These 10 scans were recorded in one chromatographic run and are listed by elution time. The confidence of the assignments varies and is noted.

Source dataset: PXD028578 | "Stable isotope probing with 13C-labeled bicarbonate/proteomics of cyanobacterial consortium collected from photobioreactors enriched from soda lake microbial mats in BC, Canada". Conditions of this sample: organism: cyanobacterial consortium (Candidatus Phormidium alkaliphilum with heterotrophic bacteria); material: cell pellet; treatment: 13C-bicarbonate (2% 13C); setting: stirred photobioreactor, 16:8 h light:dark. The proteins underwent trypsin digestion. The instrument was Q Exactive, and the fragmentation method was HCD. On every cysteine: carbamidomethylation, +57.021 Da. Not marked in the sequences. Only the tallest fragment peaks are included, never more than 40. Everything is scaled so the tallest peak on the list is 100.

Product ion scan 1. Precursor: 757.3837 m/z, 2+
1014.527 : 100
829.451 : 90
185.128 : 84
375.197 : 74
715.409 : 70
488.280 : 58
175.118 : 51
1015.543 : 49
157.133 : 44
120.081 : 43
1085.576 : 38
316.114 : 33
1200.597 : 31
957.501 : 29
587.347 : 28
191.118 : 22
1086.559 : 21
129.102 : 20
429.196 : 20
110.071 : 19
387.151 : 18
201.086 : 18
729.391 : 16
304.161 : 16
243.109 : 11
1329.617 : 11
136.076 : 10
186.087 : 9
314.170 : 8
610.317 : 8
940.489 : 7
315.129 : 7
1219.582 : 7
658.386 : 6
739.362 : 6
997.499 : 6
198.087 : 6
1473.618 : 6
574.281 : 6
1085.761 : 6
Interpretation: IAEN[Deamidated]AGQNGAVIAER
Conf.: 0.99
Molecular formula: C62H104N20O24 | Error: -0.3 ppm | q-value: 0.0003 | Measured neutral mass: 1512.753 Da
Ions assigned: 157.13: a(2); 175.12: y(1); 185.13: b(2); 186.09: int. GQ; 201.09: int. AE; 243.11: int. QN; 304.16: y(2); 314.17: b(3); 316.11: int. AEN[Deamidated]; 375.20: y(3); 387.15: int. AEN[Deamidated]A; 429.20: b(4); 488.28: y(4); 587.35: y(5); 658.39: y(6); 715.41: y(7); 829.45: y(8); 940.49: y(9)-NH3; 957.50: y(9); 997.50: y(10)-NH3; 1014.53: y(10); 1085.58: y(11); 1200.60: y(12)

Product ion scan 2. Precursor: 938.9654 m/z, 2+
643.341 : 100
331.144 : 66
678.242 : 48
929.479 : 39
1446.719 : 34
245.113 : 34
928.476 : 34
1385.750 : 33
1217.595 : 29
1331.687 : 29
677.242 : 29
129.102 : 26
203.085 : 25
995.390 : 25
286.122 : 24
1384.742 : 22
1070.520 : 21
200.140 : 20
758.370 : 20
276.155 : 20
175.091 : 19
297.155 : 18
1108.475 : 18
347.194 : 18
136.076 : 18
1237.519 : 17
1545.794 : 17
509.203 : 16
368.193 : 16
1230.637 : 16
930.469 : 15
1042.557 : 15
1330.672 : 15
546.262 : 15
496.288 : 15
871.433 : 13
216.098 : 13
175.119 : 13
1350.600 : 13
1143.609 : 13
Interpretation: ATMLEIFAQNTGHSVEK as its M+1 isotope
Conf.: 0.90
Molecular formula: C81H130N22O27S | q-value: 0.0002 | Measured neutral mass: 1875.916 Da (M+1 peak)
Ions assigned: 129.10: y(1)-H2O; 276.16: y(2); 286.12: b(3)-H2O; 546.26: b(5); 871.43: y(8); 929.48: parent-H2O²⁺; 1070.52: y(10); 1217.60: y(11); 1330.67: y(12)

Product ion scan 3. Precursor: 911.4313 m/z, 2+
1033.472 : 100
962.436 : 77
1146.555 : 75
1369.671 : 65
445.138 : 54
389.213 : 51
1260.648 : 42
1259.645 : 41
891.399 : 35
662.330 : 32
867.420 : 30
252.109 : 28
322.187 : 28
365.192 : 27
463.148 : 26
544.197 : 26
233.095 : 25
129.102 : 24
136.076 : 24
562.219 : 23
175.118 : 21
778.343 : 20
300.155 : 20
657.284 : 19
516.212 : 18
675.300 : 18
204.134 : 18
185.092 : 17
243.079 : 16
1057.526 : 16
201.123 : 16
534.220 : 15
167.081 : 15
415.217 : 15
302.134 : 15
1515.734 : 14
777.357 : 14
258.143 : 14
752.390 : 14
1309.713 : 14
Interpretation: EMSDVLLAANDCLNQK as its M+1 isotope
Conf.: 0.99
Molecular formula: C74H125N21O28S2 | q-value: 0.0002 | Measured neutral mass: 1820.848 Da (M+1 peak)
Ions assigned: 129.10: y(1)-H2O; 233.10: a(2); 243.08: b(2)-H2O; 258.14: y(2)-NH3; 302.13: int. SDV; 389.21: y(3); 415.22: int. SDVL; 445.14: b(4)-H2O; 463.15: b(4); 534.22: a(5); 562.22: b(5); 657.28: b(6)-H2O; 662.33: y(5); 675.30: b(6); 777.36: y(6); 891.40: y(7); 962.44: y(8); 1033.47: y(9); 1146.56: y(10); 1259.65: y(11); 1260.65: y(11) iso1

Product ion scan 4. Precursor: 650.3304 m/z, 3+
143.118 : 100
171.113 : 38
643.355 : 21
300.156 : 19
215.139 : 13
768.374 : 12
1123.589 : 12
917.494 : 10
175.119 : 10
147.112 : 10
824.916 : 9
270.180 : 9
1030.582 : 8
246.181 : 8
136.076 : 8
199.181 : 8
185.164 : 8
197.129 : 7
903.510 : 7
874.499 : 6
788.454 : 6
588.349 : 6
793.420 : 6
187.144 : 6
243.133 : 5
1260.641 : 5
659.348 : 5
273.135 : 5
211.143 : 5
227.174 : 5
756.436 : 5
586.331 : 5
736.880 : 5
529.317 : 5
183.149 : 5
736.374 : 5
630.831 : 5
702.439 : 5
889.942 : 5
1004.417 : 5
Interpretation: VAEQSGVSASTLTRMAQGR
Conf.: 0.15
Alternatives: IGELTVAM[Oxidation]AEDQLATLEK as its M+1 isotope (0.10)
Measured neutral mass: 1947.969 Da
Ions assigned (first sequence): 143.12: a(2); 171.11: b(2); 175.12: y(1); 187.14: int. TL-CO; 197.13: int. TL-H2O; 215.14: int. TL; 300.16: b(3); 630.83: y(12)-H2O²⁺; 889.94: y(17)²⁺; 1260.64: y(12)-H2O

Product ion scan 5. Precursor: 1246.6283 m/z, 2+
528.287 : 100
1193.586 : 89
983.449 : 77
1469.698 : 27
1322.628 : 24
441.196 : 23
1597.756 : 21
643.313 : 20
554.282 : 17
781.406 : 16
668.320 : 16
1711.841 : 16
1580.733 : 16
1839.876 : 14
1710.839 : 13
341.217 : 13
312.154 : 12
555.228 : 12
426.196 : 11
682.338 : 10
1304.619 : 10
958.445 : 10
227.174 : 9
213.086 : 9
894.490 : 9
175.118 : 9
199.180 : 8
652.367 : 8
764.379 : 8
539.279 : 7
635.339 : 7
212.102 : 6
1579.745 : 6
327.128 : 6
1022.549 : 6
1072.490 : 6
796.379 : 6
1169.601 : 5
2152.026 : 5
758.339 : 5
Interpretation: LINPDVEIQFEPLPQDDPQQR as its M+1 isotope
Conf.: 0.99
Molecular formula: C110H171N29O37 | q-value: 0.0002 | Measured neutral mass: 2491.242 Da (M+1 peak)
Ions assigned: 175.12: y(1); 199.18: a(2); 212.10: int. NP; 213.09: int. PD; 227.17: b(2); 312.15: int. PDV; 327.13: int. NPD; 341.22: b(3); 426.20: int. NPDV; 441.20: int. PDVE; 528.29: y(4); 554.28: int. PDVEI; 635.34: b(6)-NH3; 643.31: y(5); 652.37: b(6); 682.34: int. PDVEIQ; 758.34: y(6); 764.38: b(7)-NH3; 781.41: b(7); 894.49: b(8); 983.45: y(8); 1022.55: b(9); 1193.59: y(10); 1304.62: y(11)-H2O; 1322.63: y(11); 1469.70: y(12); 1579.75: y(13)-H2O; 1580.73: y(13)-NH3; 1597.76: y(13); 1710.84: y(14); 1711.84: y(14) iso1; 1839.88: y(15)

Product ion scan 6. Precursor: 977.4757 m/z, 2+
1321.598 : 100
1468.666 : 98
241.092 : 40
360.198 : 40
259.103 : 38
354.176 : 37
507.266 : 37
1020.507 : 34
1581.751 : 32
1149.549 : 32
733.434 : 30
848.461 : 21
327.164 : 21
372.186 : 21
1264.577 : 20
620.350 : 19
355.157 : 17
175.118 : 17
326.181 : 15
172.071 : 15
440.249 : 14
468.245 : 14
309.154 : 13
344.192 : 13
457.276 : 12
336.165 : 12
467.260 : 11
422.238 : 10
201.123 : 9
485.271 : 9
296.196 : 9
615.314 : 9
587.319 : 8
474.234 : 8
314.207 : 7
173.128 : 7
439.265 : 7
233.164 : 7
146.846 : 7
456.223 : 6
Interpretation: GNSLLFGDEGN[Deamidated]DLLFGQR as its M+1 isotope
Conf.: 0.90
Molecular formula: C85H129N23O30 | Measured neutral mass: 1952.937 Da (M+1 peak)
Ions assigned: 172.07: b(2); 173.13: int. SL-CO; 175.12: y(1); 201.12: int. SL; 241.09: b(3)-H2O; 259.10: b(3); 296.20: int. SLL-H2O; 314.21: int. SLL; 344.19: a(4); 354.18: b(4)-H2O; 355.16: b(4)-NH3; 360.20: y(3); 372.19: b(4); 457.28: a(5); 467.26: b(5)-H2O; 468.25: b(5)-NH3; 485.27: b(5); 507.27: y(4); 615.31: b(6)-NH3; 620.35: y(5); 733.43: y(6); 848.46: y(7); 1020.51: y(9); 1149.55: y(10); 1264.58: y(11); 1321.60: y(12); 1468.67: y(13); 1581.75: y(14)

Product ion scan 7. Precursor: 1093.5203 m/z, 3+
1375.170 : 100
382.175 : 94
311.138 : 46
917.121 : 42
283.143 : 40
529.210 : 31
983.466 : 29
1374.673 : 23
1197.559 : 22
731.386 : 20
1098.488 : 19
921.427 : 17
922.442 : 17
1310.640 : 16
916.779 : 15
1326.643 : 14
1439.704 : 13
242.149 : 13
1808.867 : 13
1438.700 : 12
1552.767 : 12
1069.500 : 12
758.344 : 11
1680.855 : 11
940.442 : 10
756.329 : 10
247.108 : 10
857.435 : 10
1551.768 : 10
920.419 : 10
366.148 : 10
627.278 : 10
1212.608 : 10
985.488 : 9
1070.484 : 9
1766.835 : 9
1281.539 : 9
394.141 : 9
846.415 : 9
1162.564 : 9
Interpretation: YFAM[Oxidation]PPMTAEEALEQLQLVDHDFYVFR as its M+2 isotope
Conf.: 0.85
Molecular formula: C151H218N34O44S2 | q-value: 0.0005 | Measured neutral mass: 3277.539 Da (M+2 peak)
Ions assigned: 242.15: int. QL; 283.14: a(2); 311.14: b(2); 366.15: int. FAM[Oxidation]; 382.18: b(3); 529.21: b(4); 627.28: int. PPMTAE; 731.39: y(5); 846.42: y(6); 983.47: y(7); 1098.49: y(8); 1197.56: y(9); 1310.64: y(10); 1374.67: y(23)²⁺; 1375.17: y(23)²⁺ iso1; 1438.70: y(11); 1439.70: y(11) iso1; 1551.77: y(12); 1552.77: y(12) iso1; 1808.87: y(14)

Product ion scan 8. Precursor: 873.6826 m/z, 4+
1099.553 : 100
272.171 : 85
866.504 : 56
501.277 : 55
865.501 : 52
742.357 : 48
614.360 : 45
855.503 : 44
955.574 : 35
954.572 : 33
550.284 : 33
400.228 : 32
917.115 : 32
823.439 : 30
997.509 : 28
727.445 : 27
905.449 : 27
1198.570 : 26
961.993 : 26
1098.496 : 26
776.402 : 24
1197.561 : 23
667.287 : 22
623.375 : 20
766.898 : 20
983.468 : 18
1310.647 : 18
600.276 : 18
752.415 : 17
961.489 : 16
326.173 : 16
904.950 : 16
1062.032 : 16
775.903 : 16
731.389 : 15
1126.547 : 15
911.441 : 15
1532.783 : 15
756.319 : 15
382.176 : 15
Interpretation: TKYFAMPPMTAEEALEQLQLVDHDFYVFR as its M+2 isotope
Conf.: 0.80
Alternatives: TKYFAMPPMTAEEALEQ[Deamidated]LQLVDHDFYVFR as its M+1 isotope (0.10)
Measured neutral mass: 3490.701 Da (M+2 peak)
Ions assigned (first sequence): 731.39: y(5); 742.36: b(6); 776.40: y(12)²⁺; 904.95: y(14)²⁺; 905.45: y(14)²⁺ iso1; 961.49: y(15)²⁺; 961.99: y(15)²⁺ iso1; 983.47: y(7); 1098.50: y(8); 1197.56: y(9); 1198.57: y(9) iso1; 1310.65: y(10)

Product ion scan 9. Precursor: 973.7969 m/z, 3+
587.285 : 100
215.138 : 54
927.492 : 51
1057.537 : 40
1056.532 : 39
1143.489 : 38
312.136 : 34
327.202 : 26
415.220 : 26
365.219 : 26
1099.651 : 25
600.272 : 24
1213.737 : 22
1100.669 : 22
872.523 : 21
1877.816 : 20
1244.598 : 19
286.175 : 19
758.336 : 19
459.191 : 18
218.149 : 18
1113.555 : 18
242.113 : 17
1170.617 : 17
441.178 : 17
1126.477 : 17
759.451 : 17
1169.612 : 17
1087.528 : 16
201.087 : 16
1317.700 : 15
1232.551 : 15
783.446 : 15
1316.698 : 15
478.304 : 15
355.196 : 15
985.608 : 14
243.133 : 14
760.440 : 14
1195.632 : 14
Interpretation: IAVEGDENWEPMTEFLEGSSAFLFAK as its M+2 isotope
Conf.: 0.90
Molecular formula: C133H193N29O43S | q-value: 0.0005 | Measured neutral mass: 2918.369 Da (M+2 peak)
Ions assigned: 218.15: y(2); 365.22: y(3); 459.19: int. EPMT; 478.30: y(4); 783.45: y(7); 927.49: y(9); 1056.53: y(10); 1057.54: y(10) iso1; 1126.48: b(10)-NH3; 1143.49: b(10); 1169.61: y(11); 1170.62: y(11) iso1; 1316.70: y(12); 1317.70: y(12) iso1

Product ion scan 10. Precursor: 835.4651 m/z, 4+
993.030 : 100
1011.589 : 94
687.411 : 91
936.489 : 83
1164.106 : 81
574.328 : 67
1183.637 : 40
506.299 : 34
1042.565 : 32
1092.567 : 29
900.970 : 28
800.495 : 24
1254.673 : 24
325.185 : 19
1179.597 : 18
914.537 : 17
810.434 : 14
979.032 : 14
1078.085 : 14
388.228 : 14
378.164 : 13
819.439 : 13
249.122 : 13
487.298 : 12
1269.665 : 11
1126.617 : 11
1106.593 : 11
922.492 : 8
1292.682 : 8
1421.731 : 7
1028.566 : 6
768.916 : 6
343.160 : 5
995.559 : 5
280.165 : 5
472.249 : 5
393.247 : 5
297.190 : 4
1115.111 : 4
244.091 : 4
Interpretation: SLRDLSWFLRYVTYALVAGDPNIISVNVR as its M+1 isotope
Conf.: 0.90
Molecular formula: C154H241N41O42 | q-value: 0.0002 | Measured neutral mass: 3337.831 Da (M+1 peak)
Ions assigned: 244.09: int. AGD; 325.19: int. PNI; 343.16: int. VAGD; 388.23: y(3); 472.25: b(4); 487.30: y(4); 506.30: y(9)²⁺; 574.33: y(5); 687.41: y(6); 768.92: b(12)²⁺; 800.50: y(7); 810.43: b(13)-H2O²⁺; 819.44: b(13)²⁺; 900.97: b(14)²⁺; 914.54: y(8); 936.49: b(15)²⁺; 993.03: b(16)²⁺; 1011.59: y(9); 1042.57: b(17)²⁺; 1078.09: b(18)²⁺; 1106.59: b(19)²⁺; 1126.62: y(10); 1164.11: b(20)²⁺; 1183.64: y(11); 1254.67: y(12); 1269.67: b(22)²⁺